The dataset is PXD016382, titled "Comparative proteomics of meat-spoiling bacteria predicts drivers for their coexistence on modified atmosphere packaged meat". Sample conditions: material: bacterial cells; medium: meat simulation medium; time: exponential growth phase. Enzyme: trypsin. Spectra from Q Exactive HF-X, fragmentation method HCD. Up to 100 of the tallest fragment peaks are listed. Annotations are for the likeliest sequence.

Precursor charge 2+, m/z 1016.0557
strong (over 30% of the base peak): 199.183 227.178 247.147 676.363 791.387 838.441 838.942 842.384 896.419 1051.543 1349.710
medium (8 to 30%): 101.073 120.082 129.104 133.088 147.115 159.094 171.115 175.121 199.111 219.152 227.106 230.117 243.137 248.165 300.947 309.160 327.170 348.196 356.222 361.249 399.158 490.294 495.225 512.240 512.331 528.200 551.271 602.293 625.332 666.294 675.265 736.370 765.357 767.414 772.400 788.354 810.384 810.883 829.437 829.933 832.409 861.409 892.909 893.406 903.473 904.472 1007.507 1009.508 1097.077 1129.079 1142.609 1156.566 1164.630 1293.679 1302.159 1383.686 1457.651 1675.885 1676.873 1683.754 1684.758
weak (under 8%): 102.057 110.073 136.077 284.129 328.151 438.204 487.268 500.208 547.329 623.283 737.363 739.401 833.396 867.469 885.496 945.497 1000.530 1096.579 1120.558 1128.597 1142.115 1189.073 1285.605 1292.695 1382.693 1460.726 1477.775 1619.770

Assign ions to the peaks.
immonium Q	101.07
immonium E	102.06
immonium F	120.08
y1-H2O	129.10
y1	147.12
a2	199.18
b2	227.18
y2	248.17
internal PTQ-H2O	309.16
internal PTQ	327.17
b3	356.22
y3	361.25
y4	490.29
y6	676.36
b7	739.40
y7	791.39
y15-H2O^2	829.44
y15-NH3^2	829.93
y15^2	838.44
y15^2 iso1	838.94
b8	867.47
y8	904.47
y9	1051.54
y10	1164.63
y11	1292.70
y12	1349.71
y13	1477.78
y15	1675.89

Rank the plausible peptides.
1) LIEPTQGQLFIDGEEITK (confidence 0.90)
Probable co-eluting peptide: FVTPEGDEFIMVDTAGM(ox)R, 2+, precursor 1015.98. Ions: y1 175.12, b2 247.15, b3 348.20, y5 551.27, y6 666.29, y10 1156.57, y11 1285.61, y13 1457.65, y15 1683.75